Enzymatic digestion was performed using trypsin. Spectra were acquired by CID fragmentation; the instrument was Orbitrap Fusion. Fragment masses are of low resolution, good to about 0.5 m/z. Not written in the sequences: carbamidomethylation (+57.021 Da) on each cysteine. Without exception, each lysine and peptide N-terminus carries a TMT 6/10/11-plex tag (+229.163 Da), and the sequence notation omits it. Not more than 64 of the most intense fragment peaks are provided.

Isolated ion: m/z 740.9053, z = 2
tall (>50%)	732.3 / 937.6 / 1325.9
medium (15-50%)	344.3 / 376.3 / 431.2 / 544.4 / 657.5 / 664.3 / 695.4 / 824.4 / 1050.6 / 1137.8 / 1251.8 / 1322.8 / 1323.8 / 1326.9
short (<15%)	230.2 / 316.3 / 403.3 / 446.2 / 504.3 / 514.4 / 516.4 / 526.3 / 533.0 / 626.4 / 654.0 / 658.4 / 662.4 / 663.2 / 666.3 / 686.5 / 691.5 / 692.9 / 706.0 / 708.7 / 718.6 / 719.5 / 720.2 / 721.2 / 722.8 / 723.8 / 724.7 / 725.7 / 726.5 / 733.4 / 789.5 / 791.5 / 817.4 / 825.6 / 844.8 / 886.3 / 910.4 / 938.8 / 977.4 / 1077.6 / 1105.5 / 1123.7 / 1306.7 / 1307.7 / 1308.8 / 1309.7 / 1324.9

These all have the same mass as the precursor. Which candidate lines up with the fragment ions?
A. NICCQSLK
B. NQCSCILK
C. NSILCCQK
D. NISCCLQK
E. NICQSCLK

Choice C (NSILCCQK). Matched b and y ions stand at 4 for A, 5 for B, 14 for C, 8 for D and 4 for E.

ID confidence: almost certain
Labelled peaks: 732.3 is precursor-H2O(2+) | 937.6 is y5 | 824.4 is y4 | 544.4 is b3 | 431.2 is b2 | 664.3 is y3 | 657.5 is b4 | 1137.8 is y7 | 1050.6 is y6 | 376.3 is y1 | 344.3 is b1 | 516.4 is a3 | 1105.5 is b7 | 817.4 is b5 | 526.3 is b3-H2O | 504.3 is y2 | 403.3 is a2 | 789.5 is a5 | 977.4 is b6 | 316.3 is a1 | 825.6 is y4 iso1 | 658.4 is b4 iso1 | 1077.6 is a7